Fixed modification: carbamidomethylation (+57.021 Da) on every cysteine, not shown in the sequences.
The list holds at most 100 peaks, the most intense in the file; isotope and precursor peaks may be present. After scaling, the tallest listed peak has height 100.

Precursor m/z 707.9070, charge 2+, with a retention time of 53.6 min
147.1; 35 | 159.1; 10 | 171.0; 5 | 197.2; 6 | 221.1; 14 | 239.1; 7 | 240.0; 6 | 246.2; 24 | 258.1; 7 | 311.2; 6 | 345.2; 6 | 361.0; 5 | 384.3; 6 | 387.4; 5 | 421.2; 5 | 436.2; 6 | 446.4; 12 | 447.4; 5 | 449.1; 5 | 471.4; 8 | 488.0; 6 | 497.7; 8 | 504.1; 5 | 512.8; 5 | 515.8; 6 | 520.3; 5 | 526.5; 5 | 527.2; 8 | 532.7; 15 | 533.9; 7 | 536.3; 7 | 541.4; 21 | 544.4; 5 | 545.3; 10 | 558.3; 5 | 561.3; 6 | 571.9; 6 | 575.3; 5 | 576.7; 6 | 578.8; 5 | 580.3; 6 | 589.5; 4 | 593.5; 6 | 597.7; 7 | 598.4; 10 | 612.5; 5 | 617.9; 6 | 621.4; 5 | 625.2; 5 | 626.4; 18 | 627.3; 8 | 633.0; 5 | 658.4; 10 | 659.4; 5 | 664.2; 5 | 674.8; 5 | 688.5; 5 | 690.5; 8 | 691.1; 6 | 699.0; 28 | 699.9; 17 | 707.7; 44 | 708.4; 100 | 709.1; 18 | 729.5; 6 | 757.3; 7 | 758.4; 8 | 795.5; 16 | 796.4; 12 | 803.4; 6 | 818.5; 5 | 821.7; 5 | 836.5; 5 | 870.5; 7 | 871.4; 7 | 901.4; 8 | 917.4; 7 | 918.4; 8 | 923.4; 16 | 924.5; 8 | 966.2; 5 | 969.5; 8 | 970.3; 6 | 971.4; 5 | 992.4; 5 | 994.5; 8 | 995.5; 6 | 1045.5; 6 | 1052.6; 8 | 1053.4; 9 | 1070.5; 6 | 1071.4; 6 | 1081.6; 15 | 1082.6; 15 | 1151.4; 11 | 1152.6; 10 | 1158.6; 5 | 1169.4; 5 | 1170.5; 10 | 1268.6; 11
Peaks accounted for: 147.1 (y_1 +K) | 246.2 (y_2 +V) | 345.2 (y_3 +V) | 446.4 (y_4 +T) | 545.3 (y_5 +V) | 658.4 (y_6 +I) | 795.5 (y_7 +H) | 923.4 (y_8 +Q) | 994.5 (y_9 +A) | 1081.6 (y_10 +S) | 541.4 (y_10(2+)) | 626.4 (y_12(2+) +GL) | 221.1 (b_2 +YG) | 421.2 (b_4 +LS) | 757.3 (b_7 +AQH) | 870.5 (b_8 +I) | 969.5 (b_9 +V) | 1070.5 (b_10 +T) | 1268.6 (b_12 +VV) | 1052.6 (b_10-H2O) | 699.0 (precursor-H2O(2+)) | 447.4 (y_4+i) | 659.4 (y_6+i) | 924.5 (y_8+i) | 970.3 (b_9+i) | 995.5 (y_9+i)
Proposed sequence: YGLSAQHIVTVVK
Estimated probability: 0.99
PTMs: none | Theoretical neutral mass: 1413.7980 Da | Precursor error: +1.0 ppm | Intensity explained: 33% | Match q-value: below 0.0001 | Source protein: Transketolase, pyridine binding domain protein (HMPREF0389_01124, D6GQZ6) | Protein positions: 292-304 | Observed mass: 1413.799 Da | Residues the ladder does not order: none

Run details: Derived from Filifactor alocis. The sample was digested using trypsin. Spectra were recorded on Orbitrap Fusion using HCD fragmentation. Low-resolution MS/MS; allow 0.5 m/z on fragment masses.